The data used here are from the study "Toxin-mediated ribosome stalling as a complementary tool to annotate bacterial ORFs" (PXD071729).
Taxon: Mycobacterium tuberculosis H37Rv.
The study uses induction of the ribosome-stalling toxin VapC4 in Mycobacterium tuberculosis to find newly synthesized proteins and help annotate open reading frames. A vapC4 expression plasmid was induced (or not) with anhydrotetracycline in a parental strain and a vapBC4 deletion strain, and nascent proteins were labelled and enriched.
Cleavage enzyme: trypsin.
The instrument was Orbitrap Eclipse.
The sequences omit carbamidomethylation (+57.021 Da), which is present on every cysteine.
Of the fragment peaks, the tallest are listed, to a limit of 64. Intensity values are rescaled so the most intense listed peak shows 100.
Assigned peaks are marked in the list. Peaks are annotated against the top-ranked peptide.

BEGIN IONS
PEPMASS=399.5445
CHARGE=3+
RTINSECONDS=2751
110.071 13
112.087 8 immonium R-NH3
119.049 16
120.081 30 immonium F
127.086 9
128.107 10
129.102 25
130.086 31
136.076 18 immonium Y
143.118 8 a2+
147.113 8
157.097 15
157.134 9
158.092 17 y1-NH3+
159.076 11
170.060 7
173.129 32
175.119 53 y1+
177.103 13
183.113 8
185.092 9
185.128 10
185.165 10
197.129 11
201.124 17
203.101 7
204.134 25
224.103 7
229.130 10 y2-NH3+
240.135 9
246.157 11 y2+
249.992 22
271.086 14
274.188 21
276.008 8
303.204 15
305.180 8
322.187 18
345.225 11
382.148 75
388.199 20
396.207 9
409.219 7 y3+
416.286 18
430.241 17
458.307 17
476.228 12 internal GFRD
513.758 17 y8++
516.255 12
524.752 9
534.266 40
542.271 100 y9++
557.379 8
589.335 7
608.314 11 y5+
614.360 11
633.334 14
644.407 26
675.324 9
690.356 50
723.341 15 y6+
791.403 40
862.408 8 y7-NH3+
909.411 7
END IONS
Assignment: IGFRDQAYAR (secure, 99%)
Elemental formula: C53H81N17O15 | Calculated monoisotopic mass: 1195.6098 Da | Mass error: +1.6 ppm | Bonds covered: 7 of 9 | Protein: Possible protease IV SppA (Endopeptidase IV) (Signal peptide peptidase) (sppA, P95072) | Species: Mycobacterium tuberculosis | Order not fixed by the main ion series: F3-R4, Q6-A7
Likely also present: GPSVLVAR, charge 2, m/z 399.75; its peaks: y3+ 345.225, y4+ 458.307, y5+ 557.379, y6+ 644.407